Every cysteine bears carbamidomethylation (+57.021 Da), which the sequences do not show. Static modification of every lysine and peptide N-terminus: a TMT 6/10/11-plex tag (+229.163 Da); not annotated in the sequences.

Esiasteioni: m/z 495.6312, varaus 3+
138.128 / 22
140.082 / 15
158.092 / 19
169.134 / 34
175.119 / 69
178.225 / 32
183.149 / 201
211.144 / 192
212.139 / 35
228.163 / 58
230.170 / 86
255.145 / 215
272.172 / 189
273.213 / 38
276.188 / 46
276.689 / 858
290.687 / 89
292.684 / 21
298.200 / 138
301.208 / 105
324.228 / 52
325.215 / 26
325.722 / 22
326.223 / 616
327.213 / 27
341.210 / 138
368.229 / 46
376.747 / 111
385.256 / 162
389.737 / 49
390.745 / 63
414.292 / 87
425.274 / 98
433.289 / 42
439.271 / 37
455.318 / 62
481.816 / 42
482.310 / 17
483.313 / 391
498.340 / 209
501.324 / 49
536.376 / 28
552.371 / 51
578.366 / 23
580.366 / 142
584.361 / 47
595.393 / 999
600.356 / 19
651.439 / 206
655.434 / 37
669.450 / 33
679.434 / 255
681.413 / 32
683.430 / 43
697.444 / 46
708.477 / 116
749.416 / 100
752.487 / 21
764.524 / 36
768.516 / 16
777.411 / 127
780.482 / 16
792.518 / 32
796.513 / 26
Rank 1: ALS(+79.97)PVIPIIPR
Assignment confidence: 99%
PTMs: phosphorylation on S3; Chemical formula: C64[13C]4H119N15[15N]O18P; Calculated mass: 1483.8730 Da; Mass error: -0.9 ppm; Share of listed intensity explained: 55%; Bond coverage: 8 of 10; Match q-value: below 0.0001; Precursor neutral mass: 1483.872 Da
Assignments: 595.393 is y5, 483.313 is b3-H3PO4, 679.434 is b5-H3PO4, 255.145 is y2-NH3, 498.340 is y4, 183.149 is internal-IP-CO, 211.144 is internal-IP, 272.172 is y2, 385.256 is y3, 580.366 is b4-H3PO4, 298.200 is y5++, 777.411 is b5, 708.477 is y6, 301.208 is b1, 749.416 is a5, 414.292 is b2, 230.170 is intact tag, 175.119 is y1, 324.228 is internal-IPI, 368.229 is y3-NH3, 273.213 is a1, 792.518 is b6-H3PO4, 578.366 is y5-NH3, 158.092 is y1-NH3

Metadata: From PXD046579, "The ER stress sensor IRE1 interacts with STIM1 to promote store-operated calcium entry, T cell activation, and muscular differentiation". Taxon: Mus musculus. Conditions of this sample: strain: mouse embryonic fibroblasts; material: cells; medium: 25 mM glucose medium; extract: Fe-NTA phosphopeptide enrichment; mixed genotypes: IRE1 knockout and IRE1 knockout with IRE1-HA re-expression. Enzyme: trypsin. Instrument used: Orbitrap Fusion Lumos. Fragmentation used: HCD.